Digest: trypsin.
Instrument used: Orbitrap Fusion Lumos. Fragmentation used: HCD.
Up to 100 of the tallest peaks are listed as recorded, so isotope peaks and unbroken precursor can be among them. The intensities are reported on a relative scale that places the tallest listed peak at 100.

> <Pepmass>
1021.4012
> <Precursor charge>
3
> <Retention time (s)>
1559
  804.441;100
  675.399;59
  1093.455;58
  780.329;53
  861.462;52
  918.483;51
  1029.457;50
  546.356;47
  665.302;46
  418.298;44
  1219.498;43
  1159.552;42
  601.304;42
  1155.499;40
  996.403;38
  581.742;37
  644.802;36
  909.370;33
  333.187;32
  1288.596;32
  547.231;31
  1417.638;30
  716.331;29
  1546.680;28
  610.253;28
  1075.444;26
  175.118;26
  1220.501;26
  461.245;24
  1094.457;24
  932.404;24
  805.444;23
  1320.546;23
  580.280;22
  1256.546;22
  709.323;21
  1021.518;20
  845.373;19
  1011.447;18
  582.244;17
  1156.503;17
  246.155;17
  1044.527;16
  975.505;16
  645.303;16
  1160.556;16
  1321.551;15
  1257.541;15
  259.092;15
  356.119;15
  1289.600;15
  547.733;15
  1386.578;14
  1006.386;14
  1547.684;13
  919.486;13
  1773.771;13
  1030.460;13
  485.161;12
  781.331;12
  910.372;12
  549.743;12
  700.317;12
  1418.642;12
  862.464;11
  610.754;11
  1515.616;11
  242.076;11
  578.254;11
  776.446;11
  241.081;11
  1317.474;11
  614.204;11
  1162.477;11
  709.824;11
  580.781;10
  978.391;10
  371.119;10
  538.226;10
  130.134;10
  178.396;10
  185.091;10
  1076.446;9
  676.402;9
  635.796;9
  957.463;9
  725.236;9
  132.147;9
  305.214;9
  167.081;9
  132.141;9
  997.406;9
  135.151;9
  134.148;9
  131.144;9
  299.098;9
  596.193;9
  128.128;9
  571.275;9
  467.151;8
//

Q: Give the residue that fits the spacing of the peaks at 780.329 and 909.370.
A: The gap amounts to 129.041; the matching residue is glutamate (E) at residue mass 129.043.

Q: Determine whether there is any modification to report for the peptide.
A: Yep: a TMTpro tag on the N-terminus, phosphorylation on S8, phosphorylation on S15 and oxidation on M21.

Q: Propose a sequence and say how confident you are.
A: (+304.21)-LQEEGGGS(+79.97)DEEETGS(+79.97)PSEDGM(+15.99)QSAR (98%)

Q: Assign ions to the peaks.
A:
  128.128 reporter ion
  130.134 reporter ion
  131.144 reporter ion
  132.141 reporter ion
  132.147 reporter ion
  134.148 reporter ion
  135.151 reporter ion
  167.081 internal-PS-18
  175.118 y(1)
  185.091 internal-PS
  241.081 internal-EE-18
  246.155 y(2)
  259.092 internal-EE
  305.214 whole tag
  333.187 y(3)
  418.298 b(1)
  461.245 y(4)
  538.226 y(10)-18(2+)
  546.356 b(2)
  547.231 y(10)(2+)
  547.733 y(10)(2+)+i
  581.742 y(11)-98(2+)
  582.244 y(11)-98(2+)+i
  601.304 y(6)-64
  610.253 y(12)-98(2+)
  610.754 y(12)-98(2+)+i
  665.302 y(6)
  675.399 b(3)
  676.402 b(3)+i
  716.331 y(7)-64
  776.446 a(4)
  780.329 y(7)
  781.331 y(7)+i
  804.441 b(4)
  805.444 b(4)+i
  845.373 y(8)-64
  861.462 b(5)
  862.464 b(5)+i
  909.370 y(8)
  910.372 y(8)+i
  918.483 b(6)
  919.486 b(6)+i
  932.404 y(9)-64
  975.505 b(7)
  978.391 y(9)-18
  996.403 y(9)
  997.406 y(9)+i
  1029.457 y(10)-64
  1030.460 y(10)-64+i
  1044.527 b(8)-98
  1075.444 y(10)-18
  1076.446 y(10)-18+i
  1093.455 y(10)
  1094.457 y(10)+i
  1159.552 b(9)-98
  1160.556 b(9)-98+i
  1162.477 y(11)-98
  1219.498 y(12)-98
  1220.501 y(12)-98+i
  1288.596 b(10)-98
  1289.600 b(10)-98+i
  1317.474 y(12)
  1320.546 y(13)-98
  1321.551 y(13)-98+i
  1386.578 b(10)
  1417.638 b(11)-98
  1418.642 b(11)-98+i
  1515.616 b(11)
  1546.680 b(12)-98
  1547.684 b(12)-98+i

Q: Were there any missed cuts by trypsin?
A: It has none.